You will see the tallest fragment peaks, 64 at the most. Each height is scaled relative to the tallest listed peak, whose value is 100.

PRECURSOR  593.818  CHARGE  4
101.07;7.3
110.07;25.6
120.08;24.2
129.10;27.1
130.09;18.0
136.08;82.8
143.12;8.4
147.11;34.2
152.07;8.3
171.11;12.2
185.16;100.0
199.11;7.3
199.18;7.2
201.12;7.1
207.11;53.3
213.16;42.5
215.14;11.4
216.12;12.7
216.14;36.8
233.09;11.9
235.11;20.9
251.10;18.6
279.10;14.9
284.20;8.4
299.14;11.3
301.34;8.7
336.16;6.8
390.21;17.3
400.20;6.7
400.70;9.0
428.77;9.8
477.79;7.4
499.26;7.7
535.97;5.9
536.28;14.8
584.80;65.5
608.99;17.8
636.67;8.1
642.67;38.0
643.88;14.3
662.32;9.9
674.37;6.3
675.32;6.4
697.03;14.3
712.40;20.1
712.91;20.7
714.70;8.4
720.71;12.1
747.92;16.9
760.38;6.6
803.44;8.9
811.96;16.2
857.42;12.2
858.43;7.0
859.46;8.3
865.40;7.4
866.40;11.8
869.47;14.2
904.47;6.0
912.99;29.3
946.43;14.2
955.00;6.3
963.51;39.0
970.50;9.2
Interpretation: LVAYTSDQAHSSVERAGLIGGIK [99%]
Modifications: none; Monoisotopic mass: 2371.2496 Da; Backbone bonds with an ion: 10 of 22; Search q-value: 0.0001; Source protein: Aromatic-L-amino-acid decarboxylase (Ddc, O88533); Position in protein: 183-205; Species: Mus musculus; Precursor neutral mass: 2371.243 Da; Residues the ladder does not order: L1-V2, S11-I22
Fragment ions: 101.07 (Imm-Q) | 110.07 (Imm-H) | 129.10 (y1-H2O) | 130.09 (y1-NH3) | 136.08 (Imm-Y) | 143.12 (internal VA-CO) | 147.11 (y1) | 171.11 (internal VA) | 185.16 (a2) | 207.11 (internal AY-CO) | 213.16 (b2) | 235.11 (internal AY) | 284.20 (b3) | 336.16 (internal AYT) | 608.99 (y18+++) | 642.67 (y19+++) | 643.88 (y13++) | 697.03 (y20+++) | 712.40 (y14++) | 712.91 (y14++ isotope) | 720.71 (y21+++) | 747.92 (y15++) | 803.44 (y16-NH3++) | 811.96 (y16++) | 869.47 (y17++) | 904.47 (y18-NH3++) | 912.99 (y18++) | 955.00 (y19-NH3++) | 963.51 (y19++)

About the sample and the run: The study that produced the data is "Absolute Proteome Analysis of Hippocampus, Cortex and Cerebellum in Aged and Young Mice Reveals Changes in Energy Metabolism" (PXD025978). The origin of the sample is Mus musculus. Sample conditions: strain: C57BL/10J; extract: SDS lysate, MED FASP LysC and trypsin digest. Digestion enzyme: trypsin. For these measurements the instrument was Q Exactive HF and fragmentation was done by HCD.